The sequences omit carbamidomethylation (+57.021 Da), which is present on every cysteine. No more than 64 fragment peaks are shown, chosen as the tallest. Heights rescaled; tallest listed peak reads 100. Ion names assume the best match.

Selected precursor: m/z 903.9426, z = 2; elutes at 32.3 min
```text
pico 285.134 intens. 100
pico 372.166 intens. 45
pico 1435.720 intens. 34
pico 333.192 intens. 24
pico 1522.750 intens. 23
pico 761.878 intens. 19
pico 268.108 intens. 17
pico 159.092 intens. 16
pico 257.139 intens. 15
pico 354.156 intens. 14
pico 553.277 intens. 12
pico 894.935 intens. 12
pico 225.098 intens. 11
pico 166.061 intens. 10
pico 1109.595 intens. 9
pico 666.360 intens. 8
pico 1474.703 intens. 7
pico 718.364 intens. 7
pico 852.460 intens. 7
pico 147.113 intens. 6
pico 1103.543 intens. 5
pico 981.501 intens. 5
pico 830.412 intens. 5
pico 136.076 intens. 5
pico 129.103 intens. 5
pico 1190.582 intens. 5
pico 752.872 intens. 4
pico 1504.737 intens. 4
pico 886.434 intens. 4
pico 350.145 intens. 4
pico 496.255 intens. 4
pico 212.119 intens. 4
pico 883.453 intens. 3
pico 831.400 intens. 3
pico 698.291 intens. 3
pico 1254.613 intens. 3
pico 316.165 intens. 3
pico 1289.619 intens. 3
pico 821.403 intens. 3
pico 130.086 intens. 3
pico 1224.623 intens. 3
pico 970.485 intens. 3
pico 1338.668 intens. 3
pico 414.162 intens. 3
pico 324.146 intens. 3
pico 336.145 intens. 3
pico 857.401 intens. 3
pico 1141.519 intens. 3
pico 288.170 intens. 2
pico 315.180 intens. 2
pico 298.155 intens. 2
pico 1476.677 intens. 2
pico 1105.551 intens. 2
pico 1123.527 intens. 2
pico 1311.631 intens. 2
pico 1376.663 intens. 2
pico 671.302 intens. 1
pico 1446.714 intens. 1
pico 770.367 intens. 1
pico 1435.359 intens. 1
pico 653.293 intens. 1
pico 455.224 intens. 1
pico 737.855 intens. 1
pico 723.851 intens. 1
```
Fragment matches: y(1) +K at 147.113, y(2) +W at 333.192, y(3) +Y at 496.255, y(4) +G at 553.277, y(5) +L at 666.360, y(7) +SV at 852.460, y(8) +E at 981.501, y(9) +K at 1109.595, y(10) +D at 1224.623, y(11) +N at 1338.668, y(12) +P at 1435.720, y(12)^2+ at 718.364, y(13) +S at 1522.750, y(13)^2+ at 761.878, y(14)^2+ +H at 830.412, b(2) +FH at 285.134, b(3) +S at 372.166, b(6) +PND at 698.291, b(10) at 1141.519, b(11) +L at 1254.613, b(12) +G at 1311.631, b(13) +Y at 1474.703, b(13)^2+ at 737.855, y(1)-H2O at 129.103, y(1)-NH3 at 130.086, y(2)-H2O at 315.180, y(2)-NH3 at 316.165, y(13)-H2O at 1504.737, y(13)-H2O^2+ at 752.872, y(14)-H2O^2+ at 821.403, b(3)-H2O at 354.156, a(2) at 257.139, precursor-H2O^2+ at 894.935, int HS at 225.098, int SPND at 414.162, int PNDK at 455.224, int PNDKES at 671.302, imm(Y) at 136.076, imm(W) at 159.092
Call: FHSPNDKESVLGYWK - near certain
PTMs: none
Chemical formula: C84H119N21O24
Intensity explained: 83%
Backbone bonds with an ion: 13 of 14
Taxon: Myxococcus xanthus
Observed mass: 1805.871 Da
Order not shown by the fragments: S9-V10

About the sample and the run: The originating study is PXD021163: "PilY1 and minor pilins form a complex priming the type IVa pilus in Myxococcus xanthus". This one is from Myxococcus xanthus DK 1622. Sample conditions: strain: DK1622 derivative. The protein sample was treated with trypsin for digestion. The mass spectrometer was Q Exactive.